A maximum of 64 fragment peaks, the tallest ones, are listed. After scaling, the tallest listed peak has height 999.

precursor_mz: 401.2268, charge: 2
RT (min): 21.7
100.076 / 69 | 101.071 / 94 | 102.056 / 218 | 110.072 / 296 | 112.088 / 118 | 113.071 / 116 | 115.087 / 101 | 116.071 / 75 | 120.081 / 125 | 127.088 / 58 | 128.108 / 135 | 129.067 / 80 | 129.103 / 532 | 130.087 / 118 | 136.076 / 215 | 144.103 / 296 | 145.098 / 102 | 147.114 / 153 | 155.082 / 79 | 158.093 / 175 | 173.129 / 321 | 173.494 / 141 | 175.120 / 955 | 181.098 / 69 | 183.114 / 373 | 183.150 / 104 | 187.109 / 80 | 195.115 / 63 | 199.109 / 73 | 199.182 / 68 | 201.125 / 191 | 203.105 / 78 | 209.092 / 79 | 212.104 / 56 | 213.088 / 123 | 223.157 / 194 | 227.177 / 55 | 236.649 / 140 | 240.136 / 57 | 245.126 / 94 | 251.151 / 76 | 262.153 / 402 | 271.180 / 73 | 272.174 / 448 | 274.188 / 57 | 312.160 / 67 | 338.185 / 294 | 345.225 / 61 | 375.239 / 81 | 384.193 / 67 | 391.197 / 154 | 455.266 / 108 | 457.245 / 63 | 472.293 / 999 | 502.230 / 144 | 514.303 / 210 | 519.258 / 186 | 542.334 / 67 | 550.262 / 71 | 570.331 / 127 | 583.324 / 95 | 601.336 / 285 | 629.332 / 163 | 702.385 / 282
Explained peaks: 175.120: y1 +R; 262.153: y2 +S; 375.239: y3 +I; 472.293: y4 +P; 236.649: y4^2+; 601.336: y5 +E; 702.385: y6 +T; 201.125: b2 +VT; 158.093: y1-17; 245.126: y2-17; 455.266: y4-17; 583.324: y5-18; 183.114: b2-18; 312.160: b3-18; 173.129: a2; 102.056: Imm-E; 112.088: Imm-R-17
Match: VTEPISR
Chance of being right: 99%
Precursor error: -0.2 ppm | Explained intensity: 44% | Cleavages seen: 6 of 6 | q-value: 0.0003 | Taxon: Mus musculus | Observed mass: 800.439 Da | Stretches of unproven order: none

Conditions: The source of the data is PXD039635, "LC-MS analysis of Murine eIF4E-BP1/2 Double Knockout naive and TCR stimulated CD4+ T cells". The biological material was derived from Mus musculus. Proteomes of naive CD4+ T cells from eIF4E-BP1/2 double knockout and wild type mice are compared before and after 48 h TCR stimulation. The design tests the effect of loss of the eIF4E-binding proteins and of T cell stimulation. Sample conditions: material: CD4+ T cells. Cleaved with trypsin. Instrument used: Orbitrap Fusion.